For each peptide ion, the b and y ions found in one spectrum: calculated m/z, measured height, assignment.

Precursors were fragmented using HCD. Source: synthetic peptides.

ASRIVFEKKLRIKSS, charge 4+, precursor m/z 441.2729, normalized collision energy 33
106.050   999 (y1) / 159.076   105 (b2) / 193.082   384 (y2) / 315.178   343 (b3)
412.587   175 (y10^3) / 416.274   116 (y7^2) / 428.262   453 (b4) / 480.322   419 (y8^2)
483.305   146 (y12^3) / 524.003   149 (b13^3) / 527.330   598 (b5) / 544.843   251 (y9^2)
564.349   508 (y14^3) / 618.377   441 (y10^2) / 674.398   189 (b6) / 703.446   176 (y6)
803.441   100 (b7) / 831.541   245 (y7)

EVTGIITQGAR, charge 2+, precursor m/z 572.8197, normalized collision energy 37
175.119   139 (y1) / 229.118   171 (b2) / 246.156   20 (y2) / 266.646   5 (y5^2)
303.178   115 (y3) / 330.166   20 (b3) / 379.730   2 (y7^2) / 387.187   50 (b4)
431.236   142 (y4) / 500.271   15 (b5) / 532.284   648 (y5) / 613.356   2 (b6)
645.368   999 (y6) / 714.403   4 (b7) / 758.452   151 (y7) / 815.473   382 (y8)
916.521   565 (y9) / 1015.589   5 (y10)

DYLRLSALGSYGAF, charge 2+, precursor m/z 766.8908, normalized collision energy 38
166.086   999 (y1) / 237.123   278 (y2) / 279.098   125 (b2) / 294.145   44 (y3)
392.182   44 (b3) / 410.222   31 (b7^2) / 457.208   26 (y4) / 466.764   28 (b8^2)
495.274   44 (b9^2) / 538.790   22 (b10^2) / 548.283   186 (b4) / 661.367   61 (b5)
748.399   141 (b6) / 819.436   473 (b7) / 932.520   326 (b8) / 989.541   346 (b9)
1076.573   573 (b10) / 1141.600   34 (y11) / 1239.637   62 (b11) / 1254.684   24 (y12)
1296.658   200 (b12) / 1367.695   35 (b13)

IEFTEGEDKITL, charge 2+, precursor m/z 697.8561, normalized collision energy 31
132.102   105 (y1) / 233.150   402 (y2) / 243.134   999 (b2) / 390.202   111 (b3)
474.329   66 (y4) / 491.250   49 (b4) / 589.356   81 (y5) / 620.293   33 (b5)
632.309   30 (b11^2) / 775.420   236 (y7) / 806.357   43 (b7) / 904.462   167 (y8)
1005.510   197 (y9) / 1049.479   122 (b9) / 1152.578   247 (y10) / 1162.563   129 (b10)
1263.610   36 (b11) / 1281.621   37 (y11)

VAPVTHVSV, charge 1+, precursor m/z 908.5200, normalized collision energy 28
268.166   27 (b3) / 367.234   20 (b4) / 441.246   250 (y4) / 468.282   55 (b5)
542.293   241 (y5) / 605.341   486 (b6) / 641.362   21 (y6) / 704.409   999 (b7)
738.414   572 (y7) / 791.441   151 (b8) / 809.452   73 (y8)

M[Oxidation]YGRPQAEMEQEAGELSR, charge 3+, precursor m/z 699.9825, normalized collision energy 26
175.119   161 (y1) / 262.151   94 (y2) / 375.235   154 (y3) / 410.692   155 (b7^2)
475.213   460 (b8^2) / 524.229   200 (b4) / 540.734   312 (b9^2) / 561.299   867 (y5)
605.255   372 (b10^2) / 632.336   999 (y6) / 669.284   488 (b11^2) / 675.304   73 (y12^2)
733.806   351 (b12^2) / 761.379   760 (y7) / 769.324   148 (b13^2) / 820.377   151 (b7)
865.910   94 (y15^2) / 889.437   460 (y8) / 894.421   512 (y16^2) / 949.420   646 (b8)
975.952   155 (y17^2) / 1018.480   337 (y9) / 1080.460   270 (b9) / 1149.521   107 (y10)
1209.503   201 (b10) / 1337.561   106 (b11)

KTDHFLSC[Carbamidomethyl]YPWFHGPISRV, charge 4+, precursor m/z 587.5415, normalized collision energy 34
118.086   146 (y1) / 173.092   19 (b3^2) / 241.622   50 (b4^2) / 274.187   60 (y2)
286.182   62 (y5^2) / 315.156   109 (b5^2) / 345.177   27 (b3) / 361.219   85 (y3)
371.698   92 (b6^2) / 383.222   342 (y7^2) / 399.217   81 (y10^3) / 415.214   78 (b7^2)
456.756   110 (y8^2) / 474.303   46 (y4) / 482.236   548 (b4) / 495.229   74 (b8^2)
549.796   127 (y9^2) / 571.356   347 (y5) / 576.761   42 (b9^2) / 598.322   719 (y10^2)
625.287   75 (b10^2) / 625.287   75 (b15^3) / 628.378   999 (y6) / 629.304   202 (b5)
679.854   118 (y11^2) / 742.388   73 (b6) / 759.869   51 (y12^2) / 765.437   591 (y7)
803.385   153 (y13^2) / 829.420   53 (b7) / 912.505   343 (y8) / 989.451   50 (b8)
1098.584   100 (y9) / 1152.514   24 (b9) / 1195.637   210 (y10)

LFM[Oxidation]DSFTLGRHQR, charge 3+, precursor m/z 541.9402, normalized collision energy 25
175.119   36 (y1) / 261.160   144 (b2) / 303.178   10 (y2) / 408.195   33 (b3)
434.249   11 (y7^2) / 507.783   23 (y8^2) / 523.222   12 (b4) / 551.299   103 (y9^2)
608.813   321 (y10^2) / 682.330   999 (y11^2) / 755.865   283 (y12^2)

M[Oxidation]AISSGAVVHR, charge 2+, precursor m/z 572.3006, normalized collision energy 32
175.119   97 (y1) / 219.080   377 (b2) / 312.178   77 (y2) / 332.164   359 (b3)
363.206   12 (y7^2) / 406.722   23 (y8^2) / 411.246   65 (y3) / 419.196   28 (b4)
463.264   27 (y9^2) / 510.315   58 (y4) / 581.352   33 (y5) / 638.373   180 (y6)
725.405   285 (y7) / 812.437   999 (y8) / 925.521   333 (y9) / 996.559   71 (y10)

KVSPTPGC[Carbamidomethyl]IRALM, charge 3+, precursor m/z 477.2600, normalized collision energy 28
150.058   302 (y1) / 228.171   41 (b2) / 257.155   31 (b5^2) / 263.142   25 (y2)
302.186   13 (y5^2) / 315.203   115 (b3) / 334.192   40 (b7^2) / 382.201   45 (y6^2)
412.255   61 (b4) / 414.208   6 (b8^2) / 459.238   999 (y8^2) / 470.750   7 (b9^2)
490.281   161 (y4) / 509.762   13 (y9^2) / 513.303   517 (b5) / 548.800   39 (b10^2)
558.289   16 (y10^2) / 584.319   214 (b11^2) / 601.805   9 (y11^2) / 603.365   249 (y5)
640.861   371 (b12^2) / 667.377   78 (b7) / 763.395   218 (y6) / 820.417   317 (y7)
827.408   40 (b8) / 917.470   301 (y8)

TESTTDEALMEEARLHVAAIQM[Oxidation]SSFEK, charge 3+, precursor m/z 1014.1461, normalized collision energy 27
147.113   373 (y1) / 231.098   999 (b2) / 276.155   125 (y2) / 318.130   271 (b3)
510.256   125 (y4) / 597.288   191 (y5) / 682.337   176 (y12^2) / 852.448   166 (y15^2)
957.449   210 (b17^2) / 981.491   399 (y17^2) / 992.968   174 (b18^2) / 1047.011   503 (y18^2)
1056.503   208 (y9) / 1103.553   662 (y19^2) / 1127.540   143 (y10) / 1139.072   602 (y20^2)
1203.593   290 (y21^2) / 1226.609   199 (y11) / 1261.107   552 (y22^2) / 1311.630   639 (y23^2)
1362.154   457 (y24^2) / 1405.670   939 (y25^2) / 1447.663   142 (b26^2)

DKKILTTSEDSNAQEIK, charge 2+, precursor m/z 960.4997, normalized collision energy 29
147.113   139 (y1) / 244.129   421 (b2) / 260.197   311 (y2) / 372.224   537 (b3)
389.239   141 (y3) / 485.308   999 (b4) / 517.298   176 (y4) / 588.335   150 (y5)
598.392   714 (b5) / 699.440   315 (b6) / 702.354   120 (b13^2) / 702.378   120 (y6)
766.384   84 (b14^2) / 789.410   367 (y7) / 800.488   246 (b7) / 830.905   335 (b15^2)
838.939   591 (y15^2) / 887.447   199 (b16^2) / 902.986   446 (y16^2) / 904.437   256 (y8)
1016.562   90 (b9) / 1033.480   207 (y9) / 1120.512   498 (y10) / 1131.589   100 (b10)
1218.621   36 (b11) / 1221.559   499 (y11) / 1322.607   744 (y12) / 1435.691   589 (y13)
1531.760   36 (b14) / 1548.775   131 (y14)

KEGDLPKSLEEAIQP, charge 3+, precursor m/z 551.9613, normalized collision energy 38
116.071   999 (y1) / 244.129   30 (y2) / 258.145   40 (b2) / 315.166   16 (b3)
357.213   12 (y3) / 430.193   83 (b4) / 484.774   23 (b9^2) / 543.277   270 (b5)
549.295   39 (b10^2) / 613.817   68 (b11^2) / 640.330   78 (b6) / 649.335   114 (b12^2)
768.425   56 (b7) / 968.541   27 (b9) / 1297.663   29 (b12)

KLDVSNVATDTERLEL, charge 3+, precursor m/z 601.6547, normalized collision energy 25
132.102   606 (y1) / 261.145   91 (y2) / 378.716   453 (b7^2) / 414.235   287 (b8^2)
464.759   132 (b9^2) / 488.751   176 (y8^2) / 530.330   113 (y4) / 572.796   88 (b11^2)
657.357   916 (b6) / 659.372   257 (y5) / 715.368   168 (b13^2) / 756.425   961 (b7)
760.420   368 (y6) / 771.910   375 (b14^2) / 827.462   546 (b8) / 836.431   999 (b15^2)
875.447   591 (y7) / 976.495   979 (y8) / 1047.532   194 (y9)